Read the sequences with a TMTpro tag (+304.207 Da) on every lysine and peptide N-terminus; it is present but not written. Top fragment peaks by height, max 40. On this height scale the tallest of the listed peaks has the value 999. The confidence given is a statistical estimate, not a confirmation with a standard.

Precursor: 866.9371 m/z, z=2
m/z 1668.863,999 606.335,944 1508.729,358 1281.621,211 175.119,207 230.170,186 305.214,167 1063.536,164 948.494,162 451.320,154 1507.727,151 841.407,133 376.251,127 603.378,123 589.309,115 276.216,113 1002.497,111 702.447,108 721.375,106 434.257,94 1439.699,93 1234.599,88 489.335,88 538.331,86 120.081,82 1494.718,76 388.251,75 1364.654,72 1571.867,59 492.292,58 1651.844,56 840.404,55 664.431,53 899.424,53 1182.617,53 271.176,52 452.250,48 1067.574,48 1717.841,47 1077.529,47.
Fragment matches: [(175.119, "y1 +R"), (492.292, "y4 +GFL"), (606.335, "y5 +N"), (948.494, "y8 +NID"), (1077.529, "y9 +E"), (1281.621, "y11 +GF"), (452.250, "b1 +M[Oxidation]"), (899.424, "b5"), (271.176, "y2-17"), (589.309, "y5-17"), (1063.536, "b7-64"), (1234.599, "b9-64"), (120.081, "imm F"), (305.214, "tag ion")]
Proposed peptides:
1) M[Oxidation]GFENIDNGFLR (confidence 99%)
Modifications: oxidation on M1
Molecular formula: C70[13C]7H118N18[15N]2O23S
Theoretical neutral mass: 1731.8575 Da
Precursor error: +1.2 ppm
Share of listed intensity explained: 40%
Species: Mus musculus
Residues the ladder does not order: G2-F3, I6-D7, G9-L11

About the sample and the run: The sample was sourced from Mus musculus. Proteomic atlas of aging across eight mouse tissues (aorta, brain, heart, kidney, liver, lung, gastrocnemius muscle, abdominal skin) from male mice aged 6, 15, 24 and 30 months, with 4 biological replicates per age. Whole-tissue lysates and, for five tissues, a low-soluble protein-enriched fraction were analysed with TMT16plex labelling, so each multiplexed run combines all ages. The sample: strain: C57BL/6J; genotype: wild type; mixed in run: ages 6, 15, 24 and 30 months. Proteins were cut into peptides with trypsin. Run on Orbitrap Fusion Lumos.